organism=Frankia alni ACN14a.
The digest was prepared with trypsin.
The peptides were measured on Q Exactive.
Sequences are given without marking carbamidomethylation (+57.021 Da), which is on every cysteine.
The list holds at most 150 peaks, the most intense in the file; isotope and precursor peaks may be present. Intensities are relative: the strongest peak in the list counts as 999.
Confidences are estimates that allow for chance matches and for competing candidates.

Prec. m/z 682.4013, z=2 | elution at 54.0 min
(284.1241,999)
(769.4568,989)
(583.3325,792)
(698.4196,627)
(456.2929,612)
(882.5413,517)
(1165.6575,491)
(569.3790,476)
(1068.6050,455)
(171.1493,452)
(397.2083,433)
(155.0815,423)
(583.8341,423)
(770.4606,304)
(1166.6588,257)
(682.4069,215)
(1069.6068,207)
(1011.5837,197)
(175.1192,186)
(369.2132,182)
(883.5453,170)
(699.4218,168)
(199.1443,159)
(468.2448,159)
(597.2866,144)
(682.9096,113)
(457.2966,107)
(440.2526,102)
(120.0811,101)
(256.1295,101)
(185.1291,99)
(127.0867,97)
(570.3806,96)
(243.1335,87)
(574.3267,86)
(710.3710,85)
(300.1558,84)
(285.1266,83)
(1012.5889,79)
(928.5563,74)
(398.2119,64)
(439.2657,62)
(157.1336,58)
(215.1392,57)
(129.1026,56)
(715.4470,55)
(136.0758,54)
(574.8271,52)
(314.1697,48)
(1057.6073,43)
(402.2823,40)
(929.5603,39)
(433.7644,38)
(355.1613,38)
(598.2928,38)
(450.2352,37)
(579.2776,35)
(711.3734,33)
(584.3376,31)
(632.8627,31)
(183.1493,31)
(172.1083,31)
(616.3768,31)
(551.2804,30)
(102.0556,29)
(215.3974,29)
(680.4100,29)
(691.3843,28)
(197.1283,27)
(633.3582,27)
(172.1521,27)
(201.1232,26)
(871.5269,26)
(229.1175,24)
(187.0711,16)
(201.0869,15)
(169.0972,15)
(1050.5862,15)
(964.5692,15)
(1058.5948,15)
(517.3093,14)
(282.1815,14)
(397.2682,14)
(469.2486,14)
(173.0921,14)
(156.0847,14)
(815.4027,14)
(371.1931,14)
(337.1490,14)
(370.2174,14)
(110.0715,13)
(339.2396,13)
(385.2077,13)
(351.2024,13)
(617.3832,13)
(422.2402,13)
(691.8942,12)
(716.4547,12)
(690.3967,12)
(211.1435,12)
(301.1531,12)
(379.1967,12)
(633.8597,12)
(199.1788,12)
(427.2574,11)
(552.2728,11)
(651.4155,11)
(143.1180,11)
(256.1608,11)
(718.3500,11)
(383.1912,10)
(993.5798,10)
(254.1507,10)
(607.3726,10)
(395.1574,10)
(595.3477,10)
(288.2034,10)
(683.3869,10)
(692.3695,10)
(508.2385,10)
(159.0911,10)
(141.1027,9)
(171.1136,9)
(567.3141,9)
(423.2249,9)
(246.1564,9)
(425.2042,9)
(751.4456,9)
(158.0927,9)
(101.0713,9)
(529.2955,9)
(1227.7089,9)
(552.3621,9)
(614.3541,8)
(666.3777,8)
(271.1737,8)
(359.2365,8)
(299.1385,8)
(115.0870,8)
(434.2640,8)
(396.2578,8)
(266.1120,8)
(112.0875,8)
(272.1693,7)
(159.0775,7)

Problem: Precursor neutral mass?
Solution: 1362.788 Da, the result of (m/z minus 1.00728) times 2.

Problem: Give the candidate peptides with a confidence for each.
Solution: VVPGELAELPALR
How sure: almost certain

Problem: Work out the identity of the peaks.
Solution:
y1 +R: 175.1192
y2 +L: 288.2034
y3 +A: 359.2365
y4 +P: 456.2929
y5 +L: 569.3790
y6 +E: 698.4196
y7 +A: 769.4568
y8 +L: 882.5413
y9 +E: 1011.5837
y10 +G: 1068.6050
y11 +P: 1165.6575
y11^2: 583.3325
y12^2 +V: 632.8627
b2 +VV: 199.1443
b6: 595.3477
b7 +A: 666.3777
y1-NH3: 158.0927
y2-NH3: 271.1737
y4-NH3: 439.2657
y6-H2O: 680.4100
y7-H2O: 751.4456
y9-H2O: 993.5798
y10-H2O: 1050.5862
y11-H2O^2: 574.3267
b11-H2O: 1058.5948
a2: 171.1493
PG-CO internal: 127.0867
PA-CO internal: 141.1027
PG internal: 155.0815
LA-CO internal: 157.1336
GE-CO internal: 159.0775
PA internal: 169.0972
AE-CO internal: 173.0921
LP-CO internal: 183.1493
LA internal: 185.1291
GE internal: 187.0711
VP internal: 197.1283
AE internal: 201.0869
LP internal: 211.1435
EL-CO internal: 215.1392
EL internal: 243.1335
VPG internal: 254.1507
PGE-H2O internal: 266.1120
LPA internal: 282.1815
PGE internal: 284.1241
GEL internal: 300.1558
ELA internal: 314.1697
GELA internal: 371.1931
VPGE internal: 383.1912
PGEL internal: 397.2083
LAEL internal: 427.2574
PGELA internal: 468.2448
PGELAE internal: 597.2866
immonium E: 102.0556
immonium R-NH3: 112.0875
PG internal+i: 156.0847
a2+i: 172.1521
PGE internal+i: 285.1266
PGEL internal+i: 398.2119
y4+i: 457.2966
PGELA internal+i: 469.2486
y5+i: 570.3806
y11-H2O^2+i: 574.8271
y11^2+i: 583.8341
y11^2+2i: 584.3376
PGELAE internal+i: 598.2928
y6+i: 699.4218
y7+i: 770.4606
y8+i: 883.5453
y9+i: 1012.5889
y10+i: 1069.6068
y11+i: 1166.6588

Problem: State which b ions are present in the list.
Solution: b2, b6 and b7.

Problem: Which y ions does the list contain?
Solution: y1, y2, y3, y4, y5, y6, y7, y8, y9, y10, y11 and y12.